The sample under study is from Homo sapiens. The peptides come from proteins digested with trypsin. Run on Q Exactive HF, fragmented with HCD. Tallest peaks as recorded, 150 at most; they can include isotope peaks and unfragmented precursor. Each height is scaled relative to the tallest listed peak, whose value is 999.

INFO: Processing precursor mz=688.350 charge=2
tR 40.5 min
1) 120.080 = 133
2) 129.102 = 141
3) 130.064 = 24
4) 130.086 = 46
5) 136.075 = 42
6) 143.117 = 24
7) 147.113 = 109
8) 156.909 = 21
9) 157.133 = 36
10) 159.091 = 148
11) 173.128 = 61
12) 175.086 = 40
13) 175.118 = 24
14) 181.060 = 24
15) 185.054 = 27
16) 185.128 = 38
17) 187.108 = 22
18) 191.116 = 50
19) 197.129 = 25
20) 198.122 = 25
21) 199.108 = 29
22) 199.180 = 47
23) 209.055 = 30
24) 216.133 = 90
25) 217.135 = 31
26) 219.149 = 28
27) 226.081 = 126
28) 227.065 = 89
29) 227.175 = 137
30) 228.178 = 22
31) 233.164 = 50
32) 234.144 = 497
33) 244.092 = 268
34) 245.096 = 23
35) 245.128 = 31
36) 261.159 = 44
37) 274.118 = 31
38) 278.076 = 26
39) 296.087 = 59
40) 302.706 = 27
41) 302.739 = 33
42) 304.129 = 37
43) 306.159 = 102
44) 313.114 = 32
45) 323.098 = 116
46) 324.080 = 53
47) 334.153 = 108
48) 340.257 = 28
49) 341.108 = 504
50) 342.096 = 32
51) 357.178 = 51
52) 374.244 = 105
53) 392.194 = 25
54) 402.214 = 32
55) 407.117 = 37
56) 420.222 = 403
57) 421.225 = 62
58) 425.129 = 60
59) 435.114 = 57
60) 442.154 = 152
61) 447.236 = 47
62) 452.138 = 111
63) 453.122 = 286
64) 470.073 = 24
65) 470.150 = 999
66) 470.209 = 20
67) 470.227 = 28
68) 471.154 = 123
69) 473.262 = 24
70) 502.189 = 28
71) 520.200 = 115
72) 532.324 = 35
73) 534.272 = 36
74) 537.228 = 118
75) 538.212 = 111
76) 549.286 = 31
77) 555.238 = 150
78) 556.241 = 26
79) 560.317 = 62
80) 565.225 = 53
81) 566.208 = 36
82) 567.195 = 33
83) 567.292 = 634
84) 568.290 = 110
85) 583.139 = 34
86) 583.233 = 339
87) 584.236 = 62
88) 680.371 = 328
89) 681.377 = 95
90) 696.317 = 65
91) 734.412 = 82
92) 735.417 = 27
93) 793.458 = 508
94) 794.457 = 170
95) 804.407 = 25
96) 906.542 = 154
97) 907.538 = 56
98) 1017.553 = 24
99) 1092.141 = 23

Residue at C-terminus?
That is lysine (K).

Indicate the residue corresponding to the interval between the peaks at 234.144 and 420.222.
The separation is 186.078, consistent with tryptophan (W) at residue mass 186.079.

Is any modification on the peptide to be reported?
Yes, the peptide carries cyclisation to pyroglutamate on the N-terminus.

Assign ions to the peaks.
147.113 [y(1) +K]; 234.144 [y(2) +S]; 420.222 [y(3) +W]; 567.292 [y(4) +F]; 680.371 [y(5) +I]; 793.458 [y(6) +L]; 906.542 [y(7) +I]; 227.065 [b(2) +(pyro)-QD]; 341.108 [b(3) +N]; 470.150 [b(4) +E]; 583.233 [b(5) +I]; 696.317 [b(6) +L]; 129.102 [y(1)-H2O]; 130.086 [y(1)-NH3]; 216.133 [y(2)-H2O]; 402.214 [y(3)-H2O]; 209.055 [b(2)-H2O]; 323.098 [b(3)-H2O]; 324.080 [b(3)-NH3]; 452.138 [b(4)-H2O]; 453.122 [b(4)-NH3]; 565.225 [b(5)-H2O]; 566.208 [b(5)-NH3]; 313.114 [a(3)]; 442.154 [a(4)]; 555.238 [a(5)]; 199.180 [IL-CO internal]; 226.081 [NE-H2O internal]; 227.175 [IL internal]; 233.164 [IF-CO internal]; 244.092 [NE internal]; 261.159 [IF internal]; 274.118 [WS internal]; 306.159 [FW-CO internal]; 334.153 [FW internal]; 340.257 [ILI internal]; 357.178 [NEI internal]; 374.244 [LIF internal]; 447.236 [IFW internal]; 534.272 [IFWS internal]; 560.317 [LIFW internal]; 120.080 [immonium F]; 159.091 [immonium W]; 217.135 [y(2)-H2O isotope]; 228.178 [IL internal isotope]; 245.096 [NE internal isotope]; 421.225 [y(3) isotope]; 471.154 [b(4) isotope]; 556.241 [a(5) isotope]; 568.290 [y(4) isotope]; 584.236 [b(5) isotope]; 681.377 [y(5) isotope]; 794.457 [y(6) isotope]; 907.538 [y(7) isotope]

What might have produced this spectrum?
1) (pyro)-QDNEILIFWSK, 99%

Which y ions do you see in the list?
y1, y2, y3, y4, y5, y6 and y7.

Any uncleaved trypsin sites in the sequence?
It has none.

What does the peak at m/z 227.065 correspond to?
The ion b(2) gives the peak at m/z 227.065; it corresponds to the first 2 residues (QD), charge 1+.